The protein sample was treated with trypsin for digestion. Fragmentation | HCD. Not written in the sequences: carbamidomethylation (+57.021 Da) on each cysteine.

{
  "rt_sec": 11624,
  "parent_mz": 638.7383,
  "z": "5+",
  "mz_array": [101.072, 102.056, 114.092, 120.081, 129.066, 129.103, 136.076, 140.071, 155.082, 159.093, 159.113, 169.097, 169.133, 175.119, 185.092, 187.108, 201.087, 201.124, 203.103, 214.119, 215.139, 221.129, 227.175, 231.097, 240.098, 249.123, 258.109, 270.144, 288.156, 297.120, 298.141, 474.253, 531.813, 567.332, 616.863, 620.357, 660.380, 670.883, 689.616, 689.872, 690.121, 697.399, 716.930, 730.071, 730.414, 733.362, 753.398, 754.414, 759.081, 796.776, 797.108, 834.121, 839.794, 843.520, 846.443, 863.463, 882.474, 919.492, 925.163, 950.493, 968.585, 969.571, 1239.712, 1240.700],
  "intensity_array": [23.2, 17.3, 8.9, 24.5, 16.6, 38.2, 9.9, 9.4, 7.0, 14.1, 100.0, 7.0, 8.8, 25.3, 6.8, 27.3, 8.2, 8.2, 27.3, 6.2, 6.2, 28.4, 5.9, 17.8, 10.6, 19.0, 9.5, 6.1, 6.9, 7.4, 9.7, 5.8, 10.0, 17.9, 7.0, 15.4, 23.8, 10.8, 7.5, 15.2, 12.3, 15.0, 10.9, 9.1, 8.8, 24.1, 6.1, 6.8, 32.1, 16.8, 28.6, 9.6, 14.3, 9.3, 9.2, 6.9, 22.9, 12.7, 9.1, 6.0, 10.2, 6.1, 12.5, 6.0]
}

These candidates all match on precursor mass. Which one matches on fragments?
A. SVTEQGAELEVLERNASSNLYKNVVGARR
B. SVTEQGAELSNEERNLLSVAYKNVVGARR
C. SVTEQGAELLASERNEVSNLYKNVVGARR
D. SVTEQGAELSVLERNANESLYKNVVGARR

It's B: SVTEQGAELSNEERNLLSVAYKNVVGARR. b and y ions with a match: 10 for A, 15 for B, 10 for C and 12 for D.

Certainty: 99%
Explained peaks: immonium Q (101.072), immonium E (102.056), immonium Y (136.076), a(2) (159.113), b(2)-H2O (169.097), y(1) (175.119), b(2) (187.108), int GAE-H2O (240.098), int GAE (258.109), b(3)-H2O (270.144), b(3) (288.156), y(9)(2+) (531.813), y(10)(2+) (567.332), y(11)(2+) (616.863), y(12)(2+) (660.380), y(13)(2+) (716.930), y(19)(3+) (730.071), y(20)(3+) (759.081), y(21)(3+) (796.776), y(21)(3+) M+1 (797.108), y(22)(3+) (839.794), y(23)(3+) (863.463), y(24)(3+) (882.474), y(25)(3+) (925.163)